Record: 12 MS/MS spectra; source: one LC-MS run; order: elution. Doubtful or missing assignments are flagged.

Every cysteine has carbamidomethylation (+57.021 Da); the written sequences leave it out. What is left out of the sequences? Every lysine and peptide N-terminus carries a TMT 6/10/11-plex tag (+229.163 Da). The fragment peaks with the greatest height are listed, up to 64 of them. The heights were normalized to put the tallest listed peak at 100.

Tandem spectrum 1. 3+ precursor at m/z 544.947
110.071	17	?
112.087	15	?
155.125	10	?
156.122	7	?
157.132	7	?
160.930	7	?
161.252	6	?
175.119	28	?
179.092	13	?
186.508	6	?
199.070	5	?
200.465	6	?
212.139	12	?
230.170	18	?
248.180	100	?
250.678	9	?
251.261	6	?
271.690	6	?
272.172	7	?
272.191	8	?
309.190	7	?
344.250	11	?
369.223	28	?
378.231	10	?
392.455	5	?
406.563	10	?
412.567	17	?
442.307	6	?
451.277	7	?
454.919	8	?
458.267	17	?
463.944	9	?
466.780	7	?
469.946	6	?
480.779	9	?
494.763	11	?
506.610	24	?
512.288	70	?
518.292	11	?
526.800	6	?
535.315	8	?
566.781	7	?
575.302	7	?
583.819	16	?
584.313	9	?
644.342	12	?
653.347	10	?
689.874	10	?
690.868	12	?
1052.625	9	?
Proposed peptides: no reliable match

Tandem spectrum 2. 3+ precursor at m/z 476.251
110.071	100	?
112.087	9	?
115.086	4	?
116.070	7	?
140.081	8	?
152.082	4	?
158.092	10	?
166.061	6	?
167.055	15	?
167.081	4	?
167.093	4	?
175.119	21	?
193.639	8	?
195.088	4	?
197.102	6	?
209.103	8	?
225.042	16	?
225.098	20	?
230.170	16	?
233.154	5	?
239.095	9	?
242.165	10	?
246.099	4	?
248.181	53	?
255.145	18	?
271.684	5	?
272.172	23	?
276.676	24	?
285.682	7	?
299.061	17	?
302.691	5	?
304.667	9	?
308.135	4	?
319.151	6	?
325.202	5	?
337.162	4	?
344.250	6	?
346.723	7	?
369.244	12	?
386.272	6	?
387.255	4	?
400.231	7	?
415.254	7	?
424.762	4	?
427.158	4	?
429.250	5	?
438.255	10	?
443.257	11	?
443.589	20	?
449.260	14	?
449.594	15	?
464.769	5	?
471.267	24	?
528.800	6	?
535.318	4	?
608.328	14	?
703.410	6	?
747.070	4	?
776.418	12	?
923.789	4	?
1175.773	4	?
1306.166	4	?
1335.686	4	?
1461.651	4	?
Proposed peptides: unidentified

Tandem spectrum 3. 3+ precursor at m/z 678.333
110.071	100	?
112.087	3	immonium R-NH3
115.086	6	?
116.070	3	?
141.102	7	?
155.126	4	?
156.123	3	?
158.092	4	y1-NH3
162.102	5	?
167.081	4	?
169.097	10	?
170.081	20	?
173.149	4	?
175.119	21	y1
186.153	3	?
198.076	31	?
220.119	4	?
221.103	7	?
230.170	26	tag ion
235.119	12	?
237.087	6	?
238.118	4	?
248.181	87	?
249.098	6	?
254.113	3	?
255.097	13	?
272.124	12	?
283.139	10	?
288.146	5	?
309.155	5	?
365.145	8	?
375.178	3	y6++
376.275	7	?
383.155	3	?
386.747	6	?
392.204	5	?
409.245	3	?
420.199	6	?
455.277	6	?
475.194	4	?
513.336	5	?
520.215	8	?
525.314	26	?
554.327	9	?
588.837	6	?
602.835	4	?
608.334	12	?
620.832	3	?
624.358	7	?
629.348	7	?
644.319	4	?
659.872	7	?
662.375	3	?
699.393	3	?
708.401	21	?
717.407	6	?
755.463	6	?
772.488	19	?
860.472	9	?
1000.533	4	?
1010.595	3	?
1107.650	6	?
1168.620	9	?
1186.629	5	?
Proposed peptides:
1. DSSPCVGLPAAS(ph)RGPPR (speculative, 25%)
2. DSS(ph)PCVGLPAASRGPPR (speculative, 15%)
3. FQGSGAAT(ph)ETAESRRR (speculative, 10%)
4. DS(ph)SPCVGLPAASRGPPR (speculative, 5%)
5. other (tentative, 45%)

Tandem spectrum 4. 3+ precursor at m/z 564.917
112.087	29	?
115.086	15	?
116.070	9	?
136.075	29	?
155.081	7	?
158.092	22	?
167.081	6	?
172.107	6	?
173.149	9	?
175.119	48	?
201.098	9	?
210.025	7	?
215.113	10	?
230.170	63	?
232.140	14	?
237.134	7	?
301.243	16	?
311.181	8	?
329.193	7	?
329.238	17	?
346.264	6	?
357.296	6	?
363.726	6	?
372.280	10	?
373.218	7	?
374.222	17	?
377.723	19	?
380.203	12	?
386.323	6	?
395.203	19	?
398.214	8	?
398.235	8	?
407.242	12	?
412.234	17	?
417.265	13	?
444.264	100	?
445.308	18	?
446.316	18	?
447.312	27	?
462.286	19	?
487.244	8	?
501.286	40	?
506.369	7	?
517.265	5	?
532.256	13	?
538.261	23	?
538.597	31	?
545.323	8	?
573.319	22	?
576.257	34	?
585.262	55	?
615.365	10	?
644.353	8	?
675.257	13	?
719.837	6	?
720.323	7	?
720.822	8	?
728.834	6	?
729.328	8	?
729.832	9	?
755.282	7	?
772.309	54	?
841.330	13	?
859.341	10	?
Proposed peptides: unassigned

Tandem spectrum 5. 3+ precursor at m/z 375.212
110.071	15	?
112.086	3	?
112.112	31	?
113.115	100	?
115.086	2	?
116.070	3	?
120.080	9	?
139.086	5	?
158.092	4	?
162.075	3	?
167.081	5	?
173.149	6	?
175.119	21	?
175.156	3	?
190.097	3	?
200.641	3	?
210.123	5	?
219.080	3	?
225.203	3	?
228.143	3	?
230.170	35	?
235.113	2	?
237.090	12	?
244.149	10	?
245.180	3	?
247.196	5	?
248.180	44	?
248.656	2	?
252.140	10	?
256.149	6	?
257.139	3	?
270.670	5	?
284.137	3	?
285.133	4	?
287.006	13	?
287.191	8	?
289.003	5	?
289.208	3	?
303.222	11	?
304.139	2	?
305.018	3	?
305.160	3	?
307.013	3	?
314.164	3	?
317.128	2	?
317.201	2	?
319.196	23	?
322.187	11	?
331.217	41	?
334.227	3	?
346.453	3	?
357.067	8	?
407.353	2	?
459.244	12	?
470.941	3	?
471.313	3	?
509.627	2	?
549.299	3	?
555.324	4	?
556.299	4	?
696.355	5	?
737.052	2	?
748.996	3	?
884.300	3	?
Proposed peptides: no reliable match

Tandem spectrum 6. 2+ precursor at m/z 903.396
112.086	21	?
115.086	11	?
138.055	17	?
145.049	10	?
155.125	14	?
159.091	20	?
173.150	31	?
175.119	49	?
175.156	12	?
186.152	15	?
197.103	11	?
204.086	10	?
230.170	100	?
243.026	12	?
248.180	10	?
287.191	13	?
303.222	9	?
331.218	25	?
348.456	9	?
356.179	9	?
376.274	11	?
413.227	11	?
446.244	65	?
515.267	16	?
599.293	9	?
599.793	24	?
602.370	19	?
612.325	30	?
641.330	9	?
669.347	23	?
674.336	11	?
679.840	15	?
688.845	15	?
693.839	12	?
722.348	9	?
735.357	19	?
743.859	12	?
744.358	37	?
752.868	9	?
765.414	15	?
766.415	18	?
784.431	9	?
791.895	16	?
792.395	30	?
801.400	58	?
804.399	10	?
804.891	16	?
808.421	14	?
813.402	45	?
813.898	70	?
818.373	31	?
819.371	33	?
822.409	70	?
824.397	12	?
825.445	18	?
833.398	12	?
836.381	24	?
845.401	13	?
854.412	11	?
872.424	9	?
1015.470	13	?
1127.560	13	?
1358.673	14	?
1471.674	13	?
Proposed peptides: unassigned

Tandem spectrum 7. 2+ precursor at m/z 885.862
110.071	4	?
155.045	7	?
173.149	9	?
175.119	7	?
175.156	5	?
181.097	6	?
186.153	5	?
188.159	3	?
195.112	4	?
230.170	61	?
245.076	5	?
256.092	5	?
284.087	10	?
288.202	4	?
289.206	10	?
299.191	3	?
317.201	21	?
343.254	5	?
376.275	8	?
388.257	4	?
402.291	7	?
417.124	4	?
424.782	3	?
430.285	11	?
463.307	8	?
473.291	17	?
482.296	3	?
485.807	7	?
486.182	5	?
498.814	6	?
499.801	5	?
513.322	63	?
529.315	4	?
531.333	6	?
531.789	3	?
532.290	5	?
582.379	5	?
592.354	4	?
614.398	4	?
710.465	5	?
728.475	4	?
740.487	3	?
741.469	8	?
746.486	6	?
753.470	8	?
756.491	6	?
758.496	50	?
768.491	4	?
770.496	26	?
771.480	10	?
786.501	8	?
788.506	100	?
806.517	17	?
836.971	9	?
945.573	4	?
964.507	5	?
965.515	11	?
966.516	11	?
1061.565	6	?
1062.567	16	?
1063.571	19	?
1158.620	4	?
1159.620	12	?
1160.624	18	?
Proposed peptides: not identified

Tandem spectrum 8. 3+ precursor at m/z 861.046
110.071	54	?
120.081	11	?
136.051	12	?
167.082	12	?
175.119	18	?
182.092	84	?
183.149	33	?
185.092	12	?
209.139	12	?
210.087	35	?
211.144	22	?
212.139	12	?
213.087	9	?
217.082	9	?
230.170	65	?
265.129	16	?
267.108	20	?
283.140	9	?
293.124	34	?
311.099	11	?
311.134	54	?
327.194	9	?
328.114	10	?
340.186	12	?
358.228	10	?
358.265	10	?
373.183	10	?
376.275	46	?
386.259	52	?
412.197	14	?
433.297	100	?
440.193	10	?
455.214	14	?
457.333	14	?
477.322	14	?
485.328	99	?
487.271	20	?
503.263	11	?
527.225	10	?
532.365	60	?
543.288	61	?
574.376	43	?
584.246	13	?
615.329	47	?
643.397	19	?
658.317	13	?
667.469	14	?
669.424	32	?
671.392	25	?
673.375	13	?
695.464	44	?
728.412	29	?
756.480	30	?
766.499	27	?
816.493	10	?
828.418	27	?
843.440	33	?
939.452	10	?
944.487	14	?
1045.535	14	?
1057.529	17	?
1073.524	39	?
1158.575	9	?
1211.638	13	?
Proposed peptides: unassigned

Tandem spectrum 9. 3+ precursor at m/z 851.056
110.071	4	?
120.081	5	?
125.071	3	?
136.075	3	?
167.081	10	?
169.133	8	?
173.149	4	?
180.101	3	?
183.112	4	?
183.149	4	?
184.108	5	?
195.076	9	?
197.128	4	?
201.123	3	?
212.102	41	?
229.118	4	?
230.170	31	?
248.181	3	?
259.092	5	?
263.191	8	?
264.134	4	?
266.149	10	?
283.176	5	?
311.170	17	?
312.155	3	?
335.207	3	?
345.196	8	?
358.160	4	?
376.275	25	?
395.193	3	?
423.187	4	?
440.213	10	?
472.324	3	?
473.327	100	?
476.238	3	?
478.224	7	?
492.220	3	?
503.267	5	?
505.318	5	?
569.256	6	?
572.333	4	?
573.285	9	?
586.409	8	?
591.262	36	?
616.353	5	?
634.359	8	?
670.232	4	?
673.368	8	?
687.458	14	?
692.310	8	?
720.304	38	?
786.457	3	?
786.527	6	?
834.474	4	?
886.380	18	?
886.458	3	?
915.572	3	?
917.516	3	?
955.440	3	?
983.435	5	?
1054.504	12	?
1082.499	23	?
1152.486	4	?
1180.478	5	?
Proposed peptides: unidentified

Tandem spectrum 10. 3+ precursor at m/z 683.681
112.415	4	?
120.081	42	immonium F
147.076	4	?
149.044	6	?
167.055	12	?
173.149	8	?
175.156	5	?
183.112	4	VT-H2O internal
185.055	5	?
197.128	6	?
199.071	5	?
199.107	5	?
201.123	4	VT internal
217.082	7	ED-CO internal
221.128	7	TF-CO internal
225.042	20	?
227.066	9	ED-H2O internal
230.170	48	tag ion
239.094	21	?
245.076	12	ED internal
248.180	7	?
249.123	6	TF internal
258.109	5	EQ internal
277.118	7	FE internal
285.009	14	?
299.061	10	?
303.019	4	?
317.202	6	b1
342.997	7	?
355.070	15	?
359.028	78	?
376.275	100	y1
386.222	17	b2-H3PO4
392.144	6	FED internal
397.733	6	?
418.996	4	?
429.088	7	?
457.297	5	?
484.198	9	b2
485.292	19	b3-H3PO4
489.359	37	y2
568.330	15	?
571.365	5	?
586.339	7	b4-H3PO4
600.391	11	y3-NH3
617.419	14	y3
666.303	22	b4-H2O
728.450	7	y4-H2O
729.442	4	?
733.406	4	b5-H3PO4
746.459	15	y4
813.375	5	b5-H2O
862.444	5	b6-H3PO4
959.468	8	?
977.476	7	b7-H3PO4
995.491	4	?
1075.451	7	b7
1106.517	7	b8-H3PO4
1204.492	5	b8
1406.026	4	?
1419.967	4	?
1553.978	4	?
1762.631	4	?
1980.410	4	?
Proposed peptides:
1. SS(ph)VTFEDEVEQIK (good, 95%)
Calculated monoisotopic mass: 2048.0121 Da; Matched intensity: 59%; Taxon: Homo sapiens

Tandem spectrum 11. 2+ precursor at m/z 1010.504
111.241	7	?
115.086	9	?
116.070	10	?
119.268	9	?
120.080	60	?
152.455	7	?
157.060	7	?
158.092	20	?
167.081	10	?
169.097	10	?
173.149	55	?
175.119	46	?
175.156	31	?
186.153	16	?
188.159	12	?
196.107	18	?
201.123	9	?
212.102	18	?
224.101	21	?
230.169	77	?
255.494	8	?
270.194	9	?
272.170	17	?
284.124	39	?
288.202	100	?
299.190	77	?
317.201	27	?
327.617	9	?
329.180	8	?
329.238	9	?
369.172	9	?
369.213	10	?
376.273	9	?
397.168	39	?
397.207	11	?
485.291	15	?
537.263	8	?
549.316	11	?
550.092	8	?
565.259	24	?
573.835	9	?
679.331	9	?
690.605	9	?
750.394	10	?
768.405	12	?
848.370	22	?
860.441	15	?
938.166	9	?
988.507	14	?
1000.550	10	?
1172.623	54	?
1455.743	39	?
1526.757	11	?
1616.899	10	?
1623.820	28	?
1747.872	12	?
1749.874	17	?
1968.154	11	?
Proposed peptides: no peptide assigned

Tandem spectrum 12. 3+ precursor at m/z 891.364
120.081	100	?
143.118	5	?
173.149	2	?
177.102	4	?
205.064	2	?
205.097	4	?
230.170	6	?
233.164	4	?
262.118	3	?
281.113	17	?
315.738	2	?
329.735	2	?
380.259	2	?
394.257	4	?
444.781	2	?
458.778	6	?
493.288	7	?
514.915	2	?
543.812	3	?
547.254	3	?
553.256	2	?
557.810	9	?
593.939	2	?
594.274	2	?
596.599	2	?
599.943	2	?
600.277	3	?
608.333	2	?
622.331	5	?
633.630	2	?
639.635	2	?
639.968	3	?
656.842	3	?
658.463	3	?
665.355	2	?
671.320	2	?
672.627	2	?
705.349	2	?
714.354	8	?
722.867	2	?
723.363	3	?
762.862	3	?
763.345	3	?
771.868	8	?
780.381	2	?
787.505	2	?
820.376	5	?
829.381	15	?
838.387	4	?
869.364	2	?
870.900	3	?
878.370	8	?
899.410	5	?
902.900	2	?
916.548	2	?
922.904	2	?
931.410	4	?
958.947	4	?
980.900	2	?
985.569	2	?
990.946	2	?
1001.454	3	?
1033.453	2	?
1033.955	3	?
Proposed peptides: unknown

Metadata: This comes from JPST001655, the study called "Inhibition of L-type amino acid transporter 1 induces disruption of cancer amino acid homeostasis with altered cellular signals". Organism of origin: Homo sapiens. Conditions of this sample: material: biliary tract cancer cells; strain: KKU-100; time: 15 min; extract: Fe(III)-IMAC phosphopeptide enrichment. Enzyme: trypsin. Acquisition instrument: Q Exactive.